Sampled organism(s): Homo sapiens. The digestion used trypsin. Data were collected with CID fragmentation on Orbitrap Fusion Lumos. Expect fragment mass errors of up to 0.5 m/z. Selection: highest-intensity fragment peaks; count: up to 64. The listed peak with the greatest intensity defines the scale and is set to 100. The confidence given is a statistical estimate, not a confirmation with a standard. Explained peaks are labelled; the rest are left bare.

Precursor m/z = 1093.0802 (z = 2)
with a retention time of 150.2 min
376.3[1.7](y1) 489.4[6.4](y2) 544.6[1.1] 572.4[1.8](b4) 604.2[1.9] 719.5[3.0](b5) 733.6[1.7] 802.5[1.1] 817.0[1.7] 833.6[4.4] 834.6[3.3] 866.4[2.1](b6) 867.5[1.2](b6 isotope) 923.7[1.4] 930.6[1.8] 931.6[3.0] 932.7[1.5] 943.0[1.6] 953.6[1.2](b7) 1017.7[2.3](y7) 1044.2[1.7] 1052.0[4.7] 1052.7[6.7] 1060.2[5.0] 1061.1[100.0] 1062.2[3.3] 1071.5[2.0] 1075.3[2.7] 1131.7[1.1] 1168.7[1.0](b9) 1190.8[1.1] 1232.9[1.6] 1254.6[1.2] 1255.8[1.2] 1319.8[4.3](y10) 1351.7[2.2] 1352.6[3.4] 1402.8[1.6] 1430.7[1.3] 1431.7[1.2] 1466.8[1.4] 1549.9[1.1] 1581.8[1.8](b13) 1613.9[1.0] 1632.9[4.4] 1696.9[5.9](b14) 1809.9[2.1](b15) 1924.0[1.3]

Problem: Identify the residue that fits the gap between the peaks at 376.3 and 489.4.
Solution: The peaks are 113.1 apart, matching leucine or isoleucine (L/I) with residue mass 113.1.

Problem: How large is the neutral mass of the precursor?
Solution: Evaluating 2 × (m/z − 1.00728) gives 2184.146 Da.

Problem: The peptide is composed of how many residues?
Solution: It contains 16 residues.

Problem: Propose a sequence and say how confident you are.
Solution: [TMT6plex]-ATGLFM[Oxidation]STNGNLEDLK[TMT6plex] 99%

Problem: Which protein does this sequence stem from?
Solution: Beta/gamma crystallin domain-containing protein 1 (CRYBG1, Q9Y4K1), residues 2004 to 2019.

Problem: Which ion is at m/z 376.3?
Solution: The peak at m/z 376.3 belongs to y1, i.e. the last residue (K), charge 1+.

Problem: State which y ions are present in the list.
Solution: y1, y2, y7 and y10.